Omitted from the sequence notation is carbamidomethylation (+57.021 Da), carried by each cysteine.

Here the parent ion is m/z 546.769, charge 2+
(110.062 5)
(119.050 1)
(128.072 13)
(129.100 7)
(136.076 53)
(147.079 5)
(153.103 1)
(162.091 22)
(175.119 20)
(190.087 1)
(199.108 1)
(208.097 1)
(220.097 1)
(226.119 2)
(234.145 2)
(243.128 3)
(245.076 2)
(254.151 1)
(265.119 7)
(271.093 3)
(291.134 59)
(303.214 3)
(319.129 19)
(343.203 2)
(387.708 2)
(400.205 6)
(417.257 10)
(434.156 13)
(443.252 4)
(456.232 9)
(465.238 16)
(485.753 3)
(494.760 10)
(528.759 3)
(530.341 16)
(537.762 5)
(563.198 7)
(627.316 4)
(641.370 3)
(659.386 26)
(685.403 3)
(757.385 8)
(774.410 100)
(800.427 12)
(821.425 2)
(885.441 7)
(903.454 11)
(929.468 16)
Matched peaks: 136.08 Imm-Y | 162.09 a(1) | 175.12 y(1) | 190.09 b(1) | 245.08 int ED | 291.13 a(2) | 303.21 y(2) | 319.13 b(2) | 387.71 y(6) 2+ | 417.26 y(3) | 434.16 b(3) | 530.34 y(4) | 537.76 parent-H2O 2+ | 563.20 b(4) | 641.37 y(5)-H2O | 659.39 y(5) | 757.39 y(6)-NH3 | 774.41 y(6) | 885.44 y(7)-H2O | 903.45 y(7)
Best candidate: (+26)-YEDEINKR 85%
Backbone bonds with an ion: 7 of 7 | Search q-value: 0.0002 | Residues whose order the peaks leave open: none

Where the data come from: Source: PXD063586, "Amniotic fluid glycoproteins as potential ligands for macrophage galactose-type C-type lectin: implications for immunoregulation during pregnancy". organism=Homo sapiens. Conditions of this sample: material: amniotic fluid. Digestion was done with trypsin. Data were collected on Orbitrap Exploris 480.